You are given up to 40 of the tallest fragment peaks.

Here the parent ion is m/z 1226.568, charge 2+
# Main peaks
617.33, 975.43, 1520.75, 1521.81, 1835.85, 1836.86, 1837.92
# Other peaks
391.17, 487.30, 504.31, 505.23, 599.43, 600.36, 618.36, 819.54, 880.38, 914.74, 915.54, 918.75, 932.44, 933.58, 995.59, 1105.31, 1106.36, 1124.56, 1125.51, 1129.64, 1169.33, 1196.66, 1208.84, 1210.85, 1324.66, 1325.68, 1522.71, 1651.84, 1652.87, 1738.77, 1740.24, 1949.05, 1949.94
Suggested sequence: DQFILPSMPVSLEDSSEDWEK
Est. probability: 99%
Alternative assignments: none
Chemical formula: C108H162N24O39S | Calculated mass: 2451.1152 Da | Share of listed intensity explained: 88% | Protein match: Uncharacterized protein (Tb04.2H8.690, Q583Y4) | Taxon: Trypanosoma brucei | Neutral mass: 2451.121 Da
Annotated peaks:
391.17 b3
487.30 b4-NH3
504.31 b4
505.23 b4 13C
599.43 b5-H2O
617.33 b5
618.36 b5 13C
880.38 y7
914.74 b8-H2O
915.54 b8-NH3
918.75 y16(2+)
932.44 b8
933.58 b8 13C
975.43 y17(2+)
995.59 y8
1105.31 y19(2+)
1124.56 y9
1125.51 y9 13C
1169.33 y20(2+)
1324.66 y11
1325.68 y11 13C
1520.75 y13
1521.81 y13 13C
1651.84 y14
1652.87 y14 13C
1738.77 y15
1835.85 y16
1836.86 y16 13C
1949.05 y17
1949.94 y17 13C

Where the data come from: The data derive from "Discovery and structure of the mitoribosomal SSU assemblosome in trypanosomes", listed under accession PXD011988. Sample origin: Trypanosoma brucei brucei TREU927. Sample details: strain: TREU927; material: affinity-purified mitoribosomal small subunit assembly intermediate. The proteins had been digested by trypsin. Spectra from LTQ Orbitrap Elite. Fragment tolerance: 0.5 m/z.